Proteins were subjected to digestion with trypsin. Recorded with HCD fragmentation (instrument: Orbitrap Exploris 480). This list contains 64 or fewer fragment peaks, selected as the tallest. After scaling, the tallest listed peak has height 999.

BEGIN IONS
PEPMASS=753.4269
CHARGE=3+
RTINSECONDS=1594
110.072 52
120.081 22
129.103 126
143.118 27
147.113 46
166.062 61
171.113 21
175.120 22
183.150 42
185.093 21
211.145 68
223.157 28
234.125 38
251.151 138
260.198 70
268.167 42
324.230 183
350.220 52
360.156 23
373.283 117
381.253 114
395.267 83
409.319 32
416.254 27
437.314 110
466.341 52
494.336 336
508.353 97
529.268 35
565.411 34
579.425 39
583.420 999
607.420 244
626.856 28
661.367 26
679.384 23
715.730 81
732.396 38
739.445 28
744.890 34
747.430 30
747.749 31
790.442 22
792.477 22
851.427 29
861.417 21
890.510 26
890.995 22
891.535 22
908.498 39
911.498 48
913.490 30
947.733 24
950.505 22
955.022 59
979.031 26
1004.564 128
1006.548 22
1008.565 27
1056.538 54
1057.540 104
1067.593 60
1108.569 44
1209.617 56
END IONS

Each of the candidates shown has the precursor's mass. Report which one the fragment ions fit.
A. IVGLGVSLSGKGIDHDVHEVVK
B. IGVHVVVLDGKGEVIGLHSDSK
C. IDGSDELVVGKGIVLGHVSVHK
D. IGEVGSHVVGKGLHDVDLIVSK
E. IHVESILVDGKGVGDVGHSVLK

(E)
A count of matched b and y ions gives 1 for A, 2 for B, 1 for C, 2 for D and 17 for E.

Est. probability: 99%
Matched peaks: 251.151 b2 | 1004.564 y20(2+) | 129.103 y1-H2O | 715.730 y21(3+) | 260.198 y2 | 1067.593 y11 | 955.022 y19(2+) | 110.072 Imm-H | 350.220 b3 | 911.498 y9 | 147.113 y1 | 747.749 parent-NH3(3+) | 747.430 parent-H2O(3+) | 223.157 a2 | 626.856 y13(2+) | 739.445 y7 | 661.367 b6-H2O | 890.510 y18(2+) | 679.384 b6 | 891.535 b8 | 790.442 y16(2+) | 950.505 b19(2+) | 792.477 b7 | 1006.548 b9